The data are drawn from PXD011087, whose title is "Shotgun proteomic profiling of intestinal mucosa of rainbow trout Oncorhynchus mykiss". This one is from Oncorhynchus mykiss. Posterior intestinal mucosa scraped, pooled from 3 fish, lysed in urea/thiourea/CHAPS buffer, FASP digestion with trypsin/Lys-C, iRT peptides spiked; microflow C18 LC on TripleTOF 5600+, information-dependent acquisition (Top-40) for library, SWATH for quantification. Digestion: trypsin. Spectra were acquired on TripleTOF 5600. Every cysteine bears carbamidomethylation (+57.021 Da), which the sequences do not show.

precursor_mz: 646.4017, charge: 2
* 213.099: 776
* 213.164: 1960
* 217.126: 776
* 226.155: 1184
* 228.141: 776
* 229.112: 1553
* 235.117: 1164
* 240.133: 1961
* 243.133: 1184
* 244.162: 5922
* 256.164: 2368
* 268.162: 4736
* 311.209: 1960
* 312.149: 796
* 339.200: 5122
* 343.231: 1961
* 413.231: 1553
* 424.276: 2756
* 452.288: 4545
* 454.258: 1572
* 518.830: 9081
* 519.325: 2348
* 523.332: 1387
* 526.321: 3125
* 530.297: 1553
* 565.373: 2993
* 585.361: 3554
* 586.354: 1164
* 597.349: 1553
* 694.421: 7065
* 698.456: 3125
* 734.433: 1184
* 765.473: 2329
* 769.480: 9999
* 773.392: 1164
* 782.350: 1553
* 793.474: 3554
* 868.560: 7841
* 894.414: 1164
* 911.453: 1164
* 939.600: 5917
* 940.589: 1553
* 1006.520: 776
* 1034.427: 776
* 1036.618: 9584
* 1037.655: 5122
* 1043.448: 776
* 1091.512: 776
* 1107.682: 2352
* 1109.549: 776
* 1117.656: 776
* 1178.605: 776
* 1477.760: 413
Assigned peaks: y2 244.162, y3 343.231, y5 585.361, y6 698.456, y7 769.480, y8 868.560, y9 939.600, y10 2+ 518.830, y11 1107.682, b3 256.164, b6 523.332, y2-H2O 226.155, y4-H2O 454.258, APA internal 240.133, PAVAI internal 452.288, PAVAIL internal 565.373
Interpretation: ALAPAVAILEVPK
Estimated confidence: secure
Elemental formula: C61H106N14O16
Monoisotopic mass: 1290.7911 Da
Precursor mass error: -1.8 ppm
Backbone bonds with an ion: 9 of 12
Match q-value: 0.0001